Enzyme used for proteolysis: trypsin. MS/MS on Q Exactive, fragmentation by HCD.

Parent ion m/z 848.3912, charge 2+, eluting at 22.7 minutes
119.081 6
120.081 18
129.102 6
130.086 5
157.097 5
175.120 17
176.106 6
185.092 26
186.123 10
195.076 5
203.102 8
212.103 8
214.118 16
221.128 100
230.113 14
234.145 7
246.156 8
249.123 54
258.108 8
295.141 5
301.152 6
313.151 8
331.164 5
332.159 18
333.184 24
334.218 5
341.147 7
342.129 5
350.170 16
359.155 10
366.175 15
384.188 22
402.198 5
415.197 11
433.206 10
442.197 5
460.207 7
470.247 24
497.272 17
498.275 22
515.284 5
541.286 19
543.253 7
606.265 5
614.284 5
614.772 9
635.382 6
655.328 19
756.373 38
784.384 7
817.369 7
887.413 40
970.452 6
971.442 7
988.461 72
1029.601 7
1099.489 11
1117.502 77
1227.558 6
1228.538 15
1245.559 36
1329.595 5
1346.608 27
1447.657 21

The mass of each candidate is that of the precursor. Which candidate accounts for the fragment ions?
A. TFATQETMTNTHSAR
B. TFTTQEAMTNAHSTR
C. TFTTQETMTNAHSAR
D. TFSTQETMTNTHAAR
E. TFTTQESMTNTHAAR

Candidate C: TFTTQETMTNAHSAR. Totals of matched b and y ions: 6 for A, 8 for B, 15 for C, 4 for D and 9 for E.

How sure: high, 99%
Labelled peaks: imm(F) = 120.08, y(1) = 175.12, int. TT-H2O = 185.09, int. TT = 203.10, int. TQ-H2O = 212.10, a(2) = 221.13, int. TQ = 230.11, y(2) = 246.16, b(2) = 249.12, int. QE = 258.11, b(3)-H2O = 332.16, y(3) = 333.18, int. TQE-H2O = 341.15, b(3) = 350.17, int. TQE = 359.16, b(4)-H2O = 433.21, y(4) = 470.25, y(5) = 541.29, y(11)-H2O^2 = 614.28, y(11)-NH3^2 = 614.77, y(6) = 655.33, y(7) = 756.37, y(8) = 887.41, y(9)-H2O = 970.45, y(9)-NH3 = 971.44, y(9) = 988.46, y(10)-H2O = 1099.49, y(10) = 1117.50, y(11)-H2O = 1227.56, y(11)-NH3 = 1228.54, y(11) = 1245.56, y(12)-NH3 = 1329.60, y(12) = 1346.61, y(13) = 1447.66